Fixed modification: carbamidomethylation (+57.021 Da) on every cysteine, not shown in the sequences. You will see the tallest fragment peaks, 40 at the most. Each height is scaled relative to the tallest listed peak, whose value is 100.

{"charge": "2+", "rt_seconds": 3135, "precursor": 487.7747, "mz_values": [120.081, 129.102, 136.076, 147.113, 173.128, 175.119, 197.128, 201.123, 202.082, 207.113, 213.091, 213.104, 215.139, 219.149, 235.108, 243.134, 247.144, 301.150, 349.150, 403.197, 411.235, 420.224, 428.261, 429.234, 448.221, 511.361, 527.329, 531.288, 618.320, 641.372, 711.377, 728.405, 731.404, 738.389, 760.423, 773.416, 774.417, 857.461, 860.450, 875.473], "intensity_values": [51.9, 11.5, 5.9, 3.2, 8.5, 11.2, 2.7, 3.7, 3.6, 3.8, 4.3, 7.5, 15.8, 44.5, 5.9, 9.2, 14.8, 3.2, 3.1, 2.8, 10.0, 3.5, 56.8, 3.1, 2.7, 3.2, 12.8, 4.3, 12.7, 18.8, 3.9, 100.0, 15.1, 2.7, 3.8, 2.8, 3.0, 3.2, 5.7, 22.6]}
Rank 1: VFSNVPGVR, 99%
Molecular formula: C44H71N13O12
Calculated mass: 973.5345 Da
Mass error: +0.3 ppm
Explained intensity: 75%
Backbone bonds with an ion: 6 of 8
Source protein: Vitellogenin (AWC38_SpisGene2954, A0A2B4SSW5)
Precursor neutral mass: 973.535 Da
What each peak is:
  120.08 F immonium
  175.12 y1
  197.13 VP internal
  202.08 SN internal
  207.11 FS-CO internal
  219.15 a2
  235.11 FS internal
  247.14 b2
  301.15 SNV internal
  349.15 FSN internal
  411.24 y4-NH3
  420.22 a4
  428.26 y4
  429.23 y8-H2O^2
  448.22 b4
  527.33 y5
  641.37 y6
  711.38 y7-NH3
  728.41 y7
  857.46 y8-H2O
  875.47 y8

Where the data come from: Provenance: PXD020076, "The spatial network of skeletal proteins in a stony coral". organism=Stylophora pistillata. Experimental condition: material: skeleton (cleaned skeletal powder); treatment: BS3 cross-linking; extract: EDTA-soluble skeletal organic matrix. Digest: trypsin. The instrument was Q Exactive HF.